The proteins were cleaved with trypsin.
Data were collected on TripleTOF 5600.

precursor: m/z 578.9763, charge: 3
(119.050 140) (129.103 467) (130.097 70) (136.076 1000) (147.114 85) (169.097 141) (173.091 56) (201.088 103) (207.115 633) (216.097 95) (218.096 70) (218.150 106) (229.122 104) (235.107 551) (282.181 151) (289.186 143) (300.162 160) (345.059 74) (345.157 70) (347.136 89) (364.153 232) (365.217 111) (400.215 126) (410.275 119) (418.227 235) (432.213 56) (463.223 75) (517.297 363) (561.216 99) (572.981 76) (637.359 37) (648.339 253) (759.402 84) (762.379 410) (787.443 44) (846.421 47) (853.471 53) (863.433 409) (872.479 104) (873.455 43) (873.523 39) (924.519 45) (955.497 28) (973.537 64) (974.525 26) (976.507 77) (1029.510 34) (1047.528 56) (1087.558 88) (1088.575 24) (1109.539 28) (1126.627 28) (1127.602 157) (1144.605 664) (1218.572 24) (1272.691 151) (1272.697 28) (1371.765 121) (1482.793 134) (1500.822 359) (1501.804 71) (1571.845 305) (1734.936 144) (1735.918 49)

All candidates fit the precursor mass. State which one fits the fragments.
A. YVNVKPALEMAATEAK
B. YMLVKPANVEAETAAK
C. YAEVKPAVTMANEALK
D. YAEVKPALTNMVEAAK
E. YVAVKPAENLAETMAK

D, sequence YAEVKPALTNMVEAAK. Matched fragment ions of the b and y series: 3 for A, 4 for B, 11 for C, 22 for D and 4 for E.

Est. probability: 0.99
Ion assignments: 136.076 [imm. Y]; 1144.605 [y11]; 207.115 [a2]; 235.107 [b2]; 129.103 [y1-H2O]; 762.379 [y7]; 863.433 [y8]; 517.297 [y5]; 1500.822 [y14]; 1571.845 [y15]; 648.339 [y6]; 418.227 [y4]; 364.153 [b3]; 282.181 [internal PAL]; 289.186 [y3]; 169.097 [internal PA]; 1482.793 [y14-H2O]; 400.215 [y4-H2O]; 1371.765 [y13]; 410.275 [internal KPAL]; 218.150 [y2]; 872.479 [b8]; 201.088 [internal AE]; 216.097 [internal TN]; 347.136 [internal TNM]; 1087.558 [b10]; 147.114 [y1]; 759.402 [b7]; 976.507 [y9]; 572.981 [precursor-H2O+++]; 463.223 [b4]; 345.157 [internal NMV]; 973.537 [b9]; 173.091 [internal AE-CO]; 432.213 [y8++]; 1272.697 [y12]